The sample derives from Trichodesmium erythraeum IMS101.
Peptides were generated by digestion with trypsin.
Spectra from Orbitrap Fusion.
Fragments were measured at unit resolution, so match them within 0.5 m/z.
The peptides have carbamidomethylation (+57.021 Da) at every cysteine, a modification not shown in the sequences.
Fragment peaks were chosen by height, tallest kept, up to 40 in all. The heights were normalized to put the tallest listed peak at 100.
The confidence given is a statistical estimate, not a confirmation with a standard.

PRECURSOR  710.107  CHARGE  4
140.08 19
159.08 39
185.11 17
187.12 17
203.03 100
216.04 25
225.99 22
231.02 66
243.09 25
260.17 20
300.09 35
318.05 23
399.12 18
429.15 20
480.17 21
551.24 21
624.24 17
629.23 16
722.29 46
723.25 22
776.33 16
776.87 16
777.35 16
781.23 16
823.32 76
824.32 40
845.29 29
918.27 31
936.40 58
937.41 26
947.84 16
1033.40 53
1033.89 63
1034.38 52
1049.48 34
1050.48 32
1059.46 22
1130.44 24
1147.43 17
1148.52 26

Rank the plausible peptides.
TESVQNIGDNEVHEHVILTGNAGYLK (confidence 99%)

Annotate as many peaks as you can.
{"260.17": "y2", "480.17": "y4", "551.24": "y5", "722.29": "y7", "823.32": "y8", "936.40": "y9", "1049.48": "y10", "1148.52": "y11", "776.33": "y14²⁺", "947.84": "y17²⁺", "1033.89": "y19²⁺", "1147.43": "y21²⁺", "231.02": "b2", "318.05": "b3", "845.29": "b15²⁺", "243.09": "y2-NH3", "300.09": "b3-H2O", "399.12": "b4-H2O", "203.03": "a2", "723.25": "y7 13C", "824.32": "y8 13C", "937.41": "y9 13C"}

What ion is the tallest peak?
The signal at m/z 203.03 is annotated a2: the first 2 residues (TE), charge 1+, minus CO.

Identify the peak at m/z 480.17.
m/z 480.17 is labelled y4, which refers to the last 4 residues (GYLK), charge 1+.

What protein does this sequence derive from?
Glycosyl transferase, family 2 (Tery_3434, Q10YZ7), residues 151 to 176.

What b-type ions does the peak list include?
b2, b3 and b15.